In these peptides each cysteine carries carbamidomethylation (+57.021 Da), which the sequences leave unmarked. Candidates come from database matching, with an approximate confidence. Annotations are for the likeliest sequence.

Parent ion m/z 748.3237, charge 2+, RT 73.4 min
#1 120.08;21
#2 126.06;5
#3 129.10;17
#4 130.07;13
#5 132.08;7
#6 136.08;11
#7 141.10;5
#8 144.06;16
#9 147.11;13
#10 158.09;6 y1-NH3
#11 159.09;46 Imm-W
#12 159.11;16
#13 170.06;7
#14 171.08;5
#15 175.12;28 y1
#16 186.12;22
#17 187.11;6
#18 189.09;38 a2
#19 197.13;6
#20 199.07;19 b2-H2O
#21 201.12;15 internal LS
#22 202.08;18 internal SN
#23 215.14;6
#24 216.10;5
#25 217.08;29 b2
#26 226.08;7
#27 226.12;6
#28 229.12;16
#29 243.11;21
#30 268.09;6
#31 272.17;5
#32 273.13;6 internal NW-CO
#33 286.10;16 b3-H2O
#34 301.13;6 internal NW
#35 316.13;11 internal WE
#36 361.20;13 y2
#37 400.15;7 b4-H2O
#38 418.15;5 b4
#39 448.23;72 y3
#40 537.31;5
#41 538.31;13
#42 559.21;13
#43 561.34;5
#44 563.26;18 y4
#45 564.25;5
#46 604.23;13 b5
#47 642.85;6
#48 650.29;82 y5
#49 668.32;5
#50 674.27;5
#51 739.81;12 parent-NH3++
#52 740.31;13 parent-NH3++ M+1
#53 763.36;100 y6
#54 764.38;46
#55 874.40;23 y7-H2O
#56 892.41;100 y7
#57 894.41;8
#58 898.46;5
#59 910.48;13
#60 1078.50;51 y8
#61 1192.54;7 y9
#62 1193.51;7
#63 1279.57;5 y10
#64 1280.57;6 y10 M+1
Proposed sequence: DTSNWELSDSWR
Match probability: 99%
Molecular formula: C64H90N18O24; Theoretical neutral mass: 1494.6375 Da; Bonds covered: 10 of 11

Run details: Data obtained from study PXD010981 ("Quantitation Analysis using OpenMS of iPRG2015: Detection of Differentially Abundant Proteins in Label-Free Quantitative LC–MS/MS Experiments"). The biological material was derived from Saccharomyces cerevisiae. Yeast tryptic digest (200 ng) spiked with six protein digests; reduced, iodoacetamide-alkylated, trypsin digested; 110 min C18 nanoLC gradient on Easy-nLC 1000; Q Exactive DDA top-10 HCD, profile mode. Sample details: strain: S288c (ATCC 204508); material: tryptic digest of whole cells with spiked-in protein digests; spike-in mixture: sample 1. The digest was prepared with trypsin. MS/MS on Q Exactive, fragmentation by HCD.